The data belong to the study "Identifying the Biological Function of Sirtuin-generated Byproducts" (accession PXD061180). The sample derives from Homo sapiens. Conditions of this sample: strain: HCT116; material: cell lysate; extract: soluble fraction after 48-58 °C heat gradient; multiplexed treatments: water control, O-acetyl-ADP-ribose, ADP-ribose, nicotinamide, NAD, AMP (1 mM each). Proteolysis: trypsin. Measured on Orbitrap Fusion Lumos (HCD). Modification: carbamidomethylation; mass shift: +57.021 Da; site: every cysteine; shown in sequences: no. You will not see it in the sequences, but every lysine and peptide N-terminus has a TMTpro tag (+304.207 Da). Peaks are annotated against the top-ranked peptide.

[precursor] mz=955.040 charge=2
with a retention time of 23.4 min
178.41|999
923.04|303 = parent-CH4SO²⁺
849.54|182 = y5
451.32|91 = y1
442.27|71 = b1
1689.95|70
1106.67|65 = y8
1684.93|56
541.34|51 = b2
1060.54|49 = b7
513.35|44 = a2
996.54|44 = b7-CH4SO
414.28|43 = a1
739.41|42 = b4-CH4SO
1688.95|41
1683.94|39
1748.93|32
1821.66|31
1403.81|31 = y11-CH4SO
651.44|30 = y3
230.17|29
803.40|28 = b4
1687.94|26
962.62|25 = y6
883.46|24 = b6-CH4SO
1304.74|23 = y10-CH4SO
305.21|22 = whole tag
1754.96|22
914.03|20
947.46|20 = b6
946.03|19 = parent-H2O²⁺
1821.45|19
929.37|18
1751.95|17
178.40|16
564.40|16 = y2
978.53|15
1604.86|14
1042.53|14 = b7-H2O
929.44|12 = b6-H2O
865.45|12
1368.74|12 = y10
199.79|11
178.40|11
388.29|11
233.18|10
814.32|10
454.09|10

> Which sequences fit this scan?
HVM[Oxidation]DGSLPTSLK, near certain